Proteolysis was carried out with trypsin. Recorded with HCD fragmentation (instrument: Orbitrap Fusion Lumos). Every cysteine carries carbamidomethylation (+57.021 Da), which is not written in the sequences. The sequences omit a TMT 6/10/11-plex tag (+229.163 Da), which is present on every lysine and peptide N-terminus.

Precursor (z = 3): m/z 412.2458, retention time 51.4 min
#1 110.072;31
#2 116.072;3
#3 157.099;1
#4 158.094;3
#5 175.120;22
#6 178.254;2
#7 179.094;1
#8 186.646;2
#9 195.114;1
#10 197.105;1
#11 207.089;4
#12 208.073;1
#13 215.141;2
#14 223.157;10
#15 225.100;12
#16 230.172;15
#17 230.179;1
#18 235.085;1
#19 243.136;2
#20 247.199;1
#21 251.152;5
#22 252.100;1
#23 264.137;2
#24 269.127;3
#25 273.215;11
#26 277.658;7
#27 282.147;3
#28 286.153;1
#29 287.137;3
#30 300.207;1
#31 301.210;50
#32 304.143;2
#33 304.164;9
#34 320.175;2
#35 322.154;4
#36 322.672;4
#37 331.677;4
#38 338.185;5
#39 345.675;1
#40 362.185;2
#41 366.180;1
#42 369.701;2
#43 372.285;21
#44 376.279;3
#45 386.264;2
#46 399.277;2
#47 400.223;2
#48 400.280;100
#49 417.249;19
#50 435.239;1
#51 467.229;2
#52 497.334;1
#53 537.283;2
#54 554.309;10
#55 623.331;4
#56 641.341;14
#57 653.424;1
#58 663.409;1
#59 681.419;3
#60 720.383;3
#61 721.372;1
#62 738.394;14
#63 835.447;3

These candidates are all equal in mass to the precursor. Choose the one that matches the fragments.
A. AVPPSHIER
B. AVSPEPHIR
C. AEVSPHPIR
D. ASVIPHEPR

Answer: A
Ion matches (b and y): 13 for A, 4 for B, 2 for C and 2 for D.

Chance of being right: 0.99
Peak assignments:
ion	m/z
Imm-H	110.072
y1-NH3	158.094
y1	175.120
int PP	195.114
int SH-CO	197.105
int SH-H2O	207.089
int IE-CO	215.141
int HI-CO	223.157
int SH	225.100
whole tag	230.172
int IE	243.136
int HI	251.152
int PPS-H2O	264.137
a1	273.215
y4^2+	277.658
int PPS	282.147
y2-H2O	286.153
y2-NH3	287.137
b1	301.210
int PSH-H2O	304.143
y2	304.164
int SHI-H2O	320.175
int PSH	322.154
int SHI	338.185
y6^2+	369.701
a2	372.285
y3-NH3	400.223
b2	400.280
y3	417.249
int PSHI	435.239
int SHIE	467.229
b3	497.334
y4-NH3	537.283
y4	554.309
y5-H2O	623.331
y5	641.341
a5	653.424
b5-H2O	663.409
b5	681.419
y6-H2O	720.383
y6-NH3	721.372
y6	738.394
y7	835.447